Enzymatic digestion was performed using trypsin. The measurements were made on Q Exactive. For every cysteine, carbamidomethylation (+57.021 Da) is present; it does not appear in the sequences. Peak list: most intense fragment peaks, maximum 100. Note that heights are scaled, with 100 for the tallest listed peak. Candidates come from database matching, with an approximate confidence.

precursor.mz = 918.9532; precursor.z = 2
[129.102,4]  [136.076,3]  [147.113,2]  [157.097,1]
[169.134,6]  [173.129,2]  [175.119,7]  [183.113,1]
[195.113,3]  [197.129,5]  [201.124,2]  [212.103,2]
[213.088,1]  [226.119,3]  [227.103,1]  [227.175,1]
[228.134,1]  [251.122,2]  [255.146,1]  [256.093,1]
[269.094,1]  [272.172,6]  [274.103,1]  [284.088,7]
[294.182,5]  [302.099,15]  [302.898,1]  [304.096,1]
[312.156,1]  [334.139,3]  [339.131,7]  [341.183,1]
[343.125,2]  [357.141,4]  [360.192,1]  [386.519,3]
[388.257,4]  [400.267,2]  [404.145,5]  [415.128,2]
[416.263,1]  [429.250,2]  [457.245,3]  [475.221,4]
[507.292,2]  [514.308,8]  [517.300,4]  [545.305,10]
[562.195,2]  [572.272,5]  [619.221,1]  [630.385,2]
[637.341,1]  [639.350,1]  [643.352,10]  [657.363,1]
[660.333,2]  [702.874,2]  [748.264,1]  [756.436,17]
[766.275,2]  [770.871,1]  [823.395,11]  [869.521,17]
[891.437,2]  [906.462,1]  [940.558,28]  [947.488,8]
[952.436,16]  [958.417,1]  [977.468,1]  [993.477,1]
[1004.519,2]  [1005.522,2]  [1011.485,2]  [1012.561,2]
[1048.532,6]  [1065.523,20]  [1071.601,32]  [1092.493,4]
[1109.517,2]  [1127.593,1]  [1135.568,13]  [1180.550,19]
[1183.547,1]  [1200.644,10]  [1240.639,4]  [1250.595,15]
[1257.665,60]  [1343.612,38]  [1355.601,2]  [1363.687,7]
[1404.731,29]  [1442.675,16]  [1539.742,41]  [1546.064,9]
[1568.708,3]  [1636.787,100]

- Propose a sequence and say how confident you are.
  ISPPVYDLEYDEQLR 0.99

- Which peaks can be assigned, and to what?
  immonium Y: 136.076
internal-PV-CO: 169.134
a2+: 173.129
y1+: 175.119
b2-H2O+: 183.113
internal-PP: 195.113
internal-PV: 197.129
b2+: 201.124
internal-PPV: 294.182
internal-PVY: 360.192
y3+: 416.263
internal-PPVY: 457.245
internal-PVYD: 475.221
y4+: 545.305
internal-PPVYD: 572.272
b6-H2O+: 639.350
b6+: 657.363
y5+: 660.333
y6+: 823.395
y7+: 952.436
y8+: 1065.523
y9+: 1180.550
y10+: 1343.612
y11+: 1442.675
y12+: 1539.742
y13+: 1636.787

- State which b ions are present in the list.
  b2 and b6.